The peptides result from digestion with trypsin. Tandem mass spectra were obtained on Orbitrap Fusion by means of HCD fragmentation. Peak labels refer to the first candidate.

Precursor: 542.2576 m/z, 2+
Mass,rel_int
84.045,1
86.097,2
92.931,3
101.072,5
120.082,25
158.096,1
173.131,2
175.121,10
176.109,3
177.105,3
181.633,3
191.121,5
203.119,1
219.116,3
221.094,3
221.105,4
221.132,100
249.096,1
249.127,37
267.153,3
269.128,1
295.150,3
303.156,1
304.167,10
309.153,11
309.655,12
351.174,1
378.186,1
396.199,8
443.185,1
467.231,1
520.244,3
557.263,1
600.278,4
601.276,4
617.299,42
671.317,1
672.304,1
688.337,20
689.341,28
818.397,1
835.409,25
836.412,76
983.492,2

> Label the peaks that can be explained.
  175.12 y1 +R
  304.17 y2 +E
  520.24 y4 +SE
  617.30 y5 +P
  309.15 y5++
  688.34 y6 +A
  835.41 y7 +F
  249.13 b2 +TF
  396.20 b3 +F
  158.10 y1-NH3
  600.28 y5-NH3
  671.32 y6-NH3
  378.19 b3-H2O
  221.13 a2
  191.12 internal FA-CO
  219.12 internal FA
  267.15 internal FF-CO
  295.15 internal FF
  443.19 internal PSEE
  84.05 imm E-H2O
  120.08 imm F

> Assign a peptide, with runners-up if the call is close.
#1 TFFAPSEER | very high, 99%

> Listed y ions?
y1, y2, y4, y5, y6 and y7.

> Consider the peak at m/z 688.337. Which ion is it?
The m/z 688.337 peak is y6, meaning the last 6 residues (APSEER), charge 1+.

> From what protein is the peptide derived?
ATP-dependent zinc metalloprotease FTSH 5, chloroplastic (FTSH5, Q9FH02), residues 544 to 552 (not unique: other genes encoding it, 5).

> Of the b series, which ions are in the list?
b2 and b3.